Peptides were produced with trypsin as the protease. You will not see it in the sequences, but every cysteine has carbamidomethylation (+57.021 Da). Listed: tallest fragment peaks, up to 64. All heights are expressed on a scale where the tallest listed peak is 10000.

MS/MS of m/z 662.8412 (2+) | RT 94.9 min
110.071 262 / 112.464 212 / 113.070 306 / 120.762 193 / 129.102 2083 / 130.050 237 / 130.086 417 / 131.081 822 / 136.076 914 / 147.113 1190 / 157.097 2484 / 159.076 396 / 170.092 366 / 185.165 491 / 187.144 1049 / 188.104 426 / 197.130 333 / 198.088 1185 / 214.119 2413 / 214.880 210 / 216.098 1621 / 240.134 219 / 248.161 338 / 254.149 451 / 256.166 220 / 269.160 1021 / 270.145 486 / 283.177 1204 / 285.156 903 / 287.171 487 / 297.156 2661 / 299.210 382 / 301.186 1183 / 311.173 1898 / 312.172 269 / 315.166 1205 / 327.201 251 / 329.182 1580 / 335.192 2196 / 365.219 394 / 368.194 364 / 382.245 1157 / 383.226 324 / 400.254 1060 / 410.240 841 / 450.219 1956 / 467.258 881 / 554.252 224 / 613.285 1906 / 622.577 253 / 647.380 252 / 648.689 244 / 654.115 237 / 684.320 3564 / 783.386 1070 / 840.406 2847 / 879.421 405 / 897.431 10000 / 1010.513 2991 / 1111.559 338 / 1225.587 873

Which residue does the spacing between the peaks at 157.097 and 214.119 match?
Gap 57.022: glycine (G), residue mass 57.021.

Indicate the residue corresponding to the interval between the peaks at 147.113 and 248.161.
With a residue mass of 101.048, threonine (T) matches the gap of 101.048.

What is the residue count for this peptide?
Residue count: 14.

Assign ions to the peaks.
y9 897.431 | y6 684.320 | y10 1010.513 | y8 840.406 | b4-H2O 297.156 | b2 157.097 | b3 214.119 | y3 335.192 | a2 129.102 | y4 450.219 | y5 613.285 | internal GGT 216.098 | internal GGTI 329.182 | b4 315.166 | y1 147.113 | internal GGT-H2O 198.088 | y7 783.386 | imm. Y 136.076 | internal GGVA 285.156 | b6-H2O 467.258 | b5-H2O 410.240 | internal GT-CO 131.081 | a4 287.171 | y1-NH3 130.086 | y9-H2O 879.421 | internal GT 159.076 | y11 1111.559 | y2 248.161 | internal IGGV 327.201

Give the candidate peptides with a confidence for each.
{"VGGTIGGVAYDSTK": "very strong"}

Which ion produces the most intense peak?
The signal at m/z 897.431 is annotated y9: the last 9 residues (GGVAYDSTK), charge 1+.

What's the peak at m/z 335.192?
mz=335.192; ion=y3; description=the last 3 residues (STK), charge 1+